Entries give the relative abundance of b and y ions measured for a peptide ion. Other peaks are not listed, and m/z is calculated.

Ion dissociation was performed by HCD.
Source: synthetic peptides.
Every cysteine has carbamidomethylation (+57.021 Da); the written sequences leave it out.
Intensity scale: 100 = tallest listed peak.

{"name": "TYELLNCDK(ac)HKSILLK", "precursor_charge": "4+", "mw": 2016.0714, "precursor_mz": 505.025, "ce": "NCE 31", "mz": [876.987, 838.551, 812.466, 755.924, 701.492, 699.382, 642.361, 620.329, 562.345, 541.980, 507.245, 504.832, 504.285, 486.365, 466.590, 428.576, 419.779, 394.161, 373.281, 351.250, 265.118, 260.197, 147.113], "I": [4.0, 4.0, 18.0, 57.0, 6.0, 100.0, 47.0, 2.0, 20.0, 5.0, 13.0, 11.0, 12.0, 2.0, 7.0, 1.0, 4.0, 30.0, 8.0, 1.0, 46.0, 15.0, 29.0], "ann": ["y14++", "y7+", "y13++", "y12++", "y6+", "y11++", "y10++", "b5+", "y9++", "y13+++", "b4+", "y8++", "y12+++", "y4+", "y11+++", "y10+++", "y7++", "b3+", "y3+", "y6++", "b2+", "y2+", "y1+"]}

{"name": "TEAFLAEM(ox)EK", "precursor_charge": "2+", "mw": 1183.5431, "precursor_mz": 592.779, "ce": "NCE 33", "mz": [1083.503, 954.460, 883.423, 736.355, 623.271, 552.233, 449.203, 423.191, 302.135, 276.155, 231.098, 147.113], "I": [2.0, 31.0, 23.0, 34.0, 44.0, 16.0, 5.0, 20.0, 46.0, 6.0, 100.0, 21.0], "ann": ["y9+", "y8+", "y7+", "y6+", "y5+", "y4+", "b4+", "y3+", "b3+", "y2+", "b2+", "y1+"]}

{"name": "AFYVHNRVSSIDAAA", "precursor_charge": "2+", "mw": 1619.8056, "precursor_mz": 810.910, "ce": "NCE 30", "mz": [1460.728, 1389.691, 1274.664, 1239.644, 1161.580, 1140.576, 1074.548, 1003.517, 987.516, 889.474, 888.448, 775.392, 766.386, 732.346, 730.868, 701.857, 695.349, 637.836, 620.326, 618.303, 581.294, 570.791, 537.778, 494.262, 481.245, 444.727, 382.176, 347.156, 232.129, 219.113, 161.092], "I": [3.0, 6.0, 5.0, 7.0, 2.0, 20.0, 3.0, 11.0, 5.0, 4.0, 4.0, 3.0, 29.0, 2.0, 63.0, 1.0, 100.0, 8.0, 2.0, 7.0, 19.0, 6.0, 6.0, 3.0, 5.0, 2.0, 27.0, 1.0, 1.0, 14.0, 7.0], "ann": ["b13+", "b12+", "b11+", "y12+", "b10+", "y11+", "b9+", "y10+", "b8+", "y9+", "b7+", "y14++", "b14++", "b6+", "b13++", "y13++", "b12++", "b11++", "y12++", "b5+", "b10++", "y11++", "b9++", "b8++", "b4+", "b7++", "b3+", "y4+", "y3+", "b2+", "y2+"]}

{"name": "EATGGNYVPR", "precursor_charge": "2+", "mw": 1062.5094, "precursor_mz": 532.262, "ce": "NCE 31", "mz": [934.474, 863.437, 762.389, 705.368, 648.346, 534.303, 432.222, 371.240, 272.172, 201.087, 175.119], "I": [4.0, 52.0, 73.0, 51.0, 24.0, 42.0, 12.0, 41.0, 100.0, 18.0, 35.0], "ann": ["y9+", "y8+", "y7+", "y6+", "y5+", "y4+", "y8++", "y3+", "y2+", "b2+", "y1+"]}

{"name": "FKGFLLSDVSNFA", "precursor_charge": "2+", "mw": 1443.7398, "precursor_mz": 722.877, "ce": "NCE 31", "mz": [1208.631, 1094.588, 1007.556, 908.488, 793.461, 706.429, 604.819, 593.345, 480.261, 454.747, 351.166, 333.192, 276.171, 237.123], "I": [85.0, 30.0, 46.0, 57.0, 18.0, 48.0, 12.0, 32.0, 13.0, 18.0, 4.0, 10.0, 22.0, 100.0], "ann": ["b11+", "b10+", "b9+", "b8+", "b7+", "b6+", "b11++", "b5+", "b4+", "b8++", "y3+", "b3+", "b2+", "y2+"]}

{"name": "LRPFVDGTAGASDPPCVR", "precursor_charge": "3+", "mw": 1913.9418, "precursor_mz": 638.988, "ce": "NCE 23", "mz": [1287.633, 1172.606, 1085.574, 1029.478, 1014.537, 958.441, 957.515, 901.420, 886.478, 830.383, 823.386, 785.430, 743.350, 728.409, 692.846, 644.320, 628.324, 613.382, 586.807, 543.291, 531.271, 515.243, 507.772, 479.724, 479.261, 451.213, 443.743, 415.695, 372.179, 314.665, 270.192, 175.119], "I": [9.0, 1.0, 5.0, 3.0, 9.0, 17.0, 14.0, 6.0, 11.0, 23.0, 2.0, 3.0, 17.0, 4.0, 2.0, 27.0, 100.0, 4.0, 16.0, 25.0, 8.0, 4.0, 30.0, 2.0, 8.0, 2.0, 9.0, 3.0, 4.0, 45.0, 9.0, 3.0], "ann": ["b13+", "b12+", "b11+", "y10+", "b10+", "y9+", "b9+", "y8+", "b8+", "y7+", "y16++", "b7+", "y6+", "b6+", "b14++", "b13++", "y5+", "b5+", "b12++", "b11++", "y4+", "y10++", "b10++", "y9++", "b9++", "y8++", "b8++", "y7++", "y6++", "y5++", "b2+", "y1+"]}

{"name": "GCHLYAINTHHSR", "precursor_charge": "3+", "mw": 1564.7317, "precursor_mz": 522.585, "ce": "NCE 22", "mz": [929.430, 815.387, 751.359, 702.303, 674.847, 652.801, 637.316, 631.266, 606.318, 584.272, 549.776, 536.269, 515.742, 468.202, 432.725, 399.210, 376.183, 355.118, 319.162, 268.638, 262.151, 218.059], "I": [3.0, 9.1, 12.1, 12.1, 100.0, 4.5, 9.1, 9.1, 77.2, 18.2, 78.8, 13.6, 4.5, 19.7, 9.1, 18.2, 15.1, 24.2, 3.0, 9.1, 3.0, 19.7], "ann": ["b8+", "b7+", "y6+", "b6+", "y11++", "b11++", "y5+", "b5+", "y10++", "b10++", "y9++", "y4+", "b9++", "b4+", "y7++", "y3+", "y6++", "b3+", "y5++", "y4++", "y2+", "b2+"]}

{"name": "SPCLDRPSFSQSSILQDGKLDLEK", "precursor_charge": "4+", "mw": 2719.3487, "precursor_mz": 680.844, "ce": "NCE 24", "mz": [846.095, 792.752, 755.057, 723.396, 185.092], "I": [100.0, 60.0, 60.0, 40.0, 40.0], "ann": ["y22+++", "y21+++", "y20+++", "y13++", "b2+"]}

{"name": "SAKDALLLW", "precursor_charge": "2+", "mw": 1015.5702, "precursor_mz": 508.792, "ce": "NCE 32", "mz": [858.508, 812.488, 699.404, 586.320, 473.235, 402.198, 318.181, 293.663, 287.171, 205.097, 159.076], "I": [2.0, 27.0, 83.0, 46.0, 11.0, 10.0, 33.0, 1.0, 3.0, 100.0, 2.0], "ann": ["y7+", "b8+", "b7+", "b6+", "b5+", "b4+", "y2+", "b6++", "b3+", "y1+", "b2+"]}

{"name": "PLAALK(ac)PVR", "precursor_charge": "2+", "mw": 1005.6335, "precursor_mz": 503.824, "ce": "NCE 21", "mz": [909.588, 832.529, 796.504, 725.467, 654.430, 636.408, 541.346, 466.302, 455.298, 398.756, 371.240, 353.218, 282.181, 211.144, 175.119], "I": [12.0, 3.0, 100.0, 34.0, 30.0, 16.0, 29.0, 16.0, 3.0, 6.0, 23.0, 19.0, 26.0, 49.0, 6.0], "ann": ["y8+", "b8+", "y7+", "y6+", "y5+", "b6+", "y4+", "b5+", "y8++", "y7++", "y3+", "b4+", "b3+", "b2+", "y1+"]}